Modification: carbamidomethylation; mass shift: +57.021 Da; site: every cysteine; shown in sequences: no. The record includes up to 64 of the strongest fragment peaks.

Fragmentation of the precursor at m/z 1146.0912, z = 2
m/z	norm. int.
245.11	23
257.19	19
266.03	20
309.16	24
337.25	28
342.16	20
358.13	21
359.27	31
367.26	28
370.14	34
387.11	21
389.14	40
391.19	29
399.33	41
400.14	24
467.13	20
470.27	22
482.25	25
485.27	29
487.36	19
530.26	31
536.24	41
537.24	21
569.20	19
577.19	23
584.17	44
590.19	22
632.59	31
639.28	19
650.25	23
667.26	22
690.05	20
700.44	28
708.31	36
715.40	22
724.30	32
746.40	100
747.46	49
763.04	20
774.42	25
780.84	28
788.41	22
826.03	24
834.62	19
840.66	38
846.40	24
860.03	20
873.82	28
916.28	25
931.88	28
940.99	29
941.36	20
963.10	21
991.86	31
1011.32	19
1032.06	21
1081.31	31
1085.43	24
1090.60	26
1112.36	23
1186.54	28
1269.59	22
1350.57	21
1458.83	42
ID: QLGIPFIGDM[Oxidation]LTQDPLFVDR, 90%
Mods: oxidation on M10 | Theoretical neutral mass: 2290.1668 Da | Precursor error: +0.5 ppm | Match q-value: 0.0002 | From protein: Alpha/beta hydrolase fold (Tery_1797, Q114L8) | Species: Trichodesmium erythraeum | Observed mass: 2290.168 Da
Peak identities: 389.14 y3, 536.24 y4, 639.28 b6-17, 746.40 y6, 747.46 y6 13C, 941.36 b9, 1090.60 y9, 1186.54 y10-17, 1350.57 y11

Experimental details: Species: Trichodesmium erythraeum IMS101. Sample conditions: strain: IMS101. Cleaved with trypsin. The mass spectrometer used for acquisition was Orbitrap Fusion. MS2 resolution: low (0.5 m/z tolerance).